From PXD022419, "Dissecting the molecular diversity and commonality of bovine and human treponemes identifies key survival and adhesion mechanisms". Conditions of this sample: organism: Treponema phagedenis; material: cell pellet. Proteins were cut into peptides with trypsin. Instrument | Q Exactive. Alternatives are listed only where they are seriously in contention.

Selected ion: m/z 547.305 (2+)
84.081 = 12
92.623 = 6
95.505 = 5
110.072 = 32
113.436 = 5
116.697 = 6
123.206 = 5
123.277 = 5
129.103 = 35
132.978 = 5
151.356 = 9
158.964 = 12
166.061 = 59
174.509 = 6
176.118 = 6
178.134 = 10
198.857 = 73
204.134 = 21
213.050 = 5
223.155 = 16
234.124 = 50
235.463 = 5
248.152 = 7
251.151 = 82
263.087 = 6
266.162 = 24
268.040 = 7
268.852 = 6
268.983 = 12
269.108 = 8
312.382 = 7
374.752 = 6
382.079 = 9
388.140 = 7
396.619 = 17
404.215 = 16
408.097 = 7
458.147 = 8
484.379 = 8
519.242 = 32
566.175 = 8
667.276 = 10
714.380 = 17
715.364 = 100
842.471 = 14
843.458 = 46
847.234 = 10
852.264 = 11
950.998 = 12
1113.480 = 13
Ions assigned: 84.081 immonium K-NH3, 110.072 immonium H, 129.103 y_1-H2O, 204.134 y_2, 223.155 a_2, 251.151 b_2, 404.215 y_4, 519.242 y_5, 715.364 y_7, 843.458 y_8
Putative IDs:
- IHKPVN(+0.98)AEGK: almost certain
Elemental formula: C48H80N14O15 | Monoisotopic mass: 1092.5928 Da | Bonds covered: 5 of 9 | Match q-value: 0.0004 | Observed mass: 1092.595 Da | Residues the ladder does not order: I1-H2, P4-V5, A7-E8, G9-K10